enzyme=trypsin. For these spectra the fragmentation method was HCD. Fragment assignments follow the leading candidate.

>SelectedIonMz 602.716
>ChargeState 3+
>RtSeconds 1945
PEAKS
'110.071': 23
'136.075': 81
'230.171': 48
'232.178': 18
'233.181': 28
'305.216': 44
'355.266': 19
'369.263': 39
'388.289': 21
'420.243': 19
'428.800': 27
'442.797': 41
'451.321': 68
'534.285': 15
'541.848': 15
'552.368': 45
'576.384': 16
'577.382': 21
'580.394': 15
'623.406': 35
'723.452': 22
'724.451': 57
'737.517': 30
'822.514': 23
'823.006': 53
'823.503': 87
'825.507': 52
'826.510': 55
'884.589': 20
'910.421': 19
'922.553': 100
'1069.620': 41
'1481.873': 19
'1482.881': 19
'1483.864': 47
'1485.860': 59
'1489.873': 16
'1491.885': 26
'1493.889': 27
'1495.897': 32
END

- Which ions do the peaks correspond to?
  305.216 (intact tag) | 369.263 (b(1)²⁺) | 442.797 (b(2)²⁺) | 451.321 (y(1)) | 541.848 (b(4)²⁺) | 552.368 (y(2)) | 623.406 (y(3)) | 724.451 (y(4)) | 737.517 (b(1)) | 825.507 (y(5)) | 826.510 (y(5) iso1) | 884.589 (b(2)) | 922.553 (y(6)) | 1069.620 (y(7))

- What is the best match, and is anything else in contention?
  (+304.21)-K(+304.21)FPTTATK(+304.21)
P(correct): 99%

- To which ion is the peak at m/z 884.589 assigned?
  The ion at m/z 884.589 is b(2), corresponding to the first 2 residues (KF), charge 1+.